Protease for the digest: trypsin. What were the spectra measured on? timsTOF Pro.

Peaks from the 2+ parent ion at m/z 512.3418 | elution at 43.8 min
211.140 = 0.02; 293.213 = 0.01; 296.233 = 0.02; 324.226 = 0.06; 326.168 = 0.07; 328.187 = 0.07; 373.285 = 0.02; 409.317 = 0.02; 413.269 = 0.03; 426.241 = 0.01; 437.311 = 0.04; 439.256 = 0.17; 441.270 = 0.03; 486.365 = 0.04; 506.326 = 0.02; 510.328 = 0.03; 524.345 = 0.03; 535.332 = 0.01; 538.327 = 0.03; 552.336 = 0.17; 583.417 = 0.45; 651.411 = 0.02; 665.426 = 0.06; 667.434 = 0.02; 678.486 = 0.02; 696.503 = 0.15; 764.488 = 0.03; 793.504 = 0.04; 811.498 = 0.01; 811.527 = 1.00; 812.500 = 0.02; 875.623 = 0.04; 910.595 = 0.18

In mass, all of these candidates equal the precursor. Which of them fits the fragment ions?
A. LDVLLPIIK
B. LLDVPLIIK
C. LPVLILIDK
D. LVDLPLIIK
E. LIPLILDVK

D - LVDLPLIIK.

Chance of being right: 99%
Explained peaks: 373.285: y3+ | 486.365: y4+ | 583.417: y5+ | 696.503: y6+ | 811.527: y7+ | 910.595: y8+ | 328.187: b3+ | 441.270: b4+ | 538.327: b5+ | 651.411: b6+ | 764.488: b7+ | 793.504: y7-H2O+ | 510.328: a5+ | 324.226: int. LPL | 326.168: int. DLP | 437.311: int. LPLI | 439.256: int. DLPL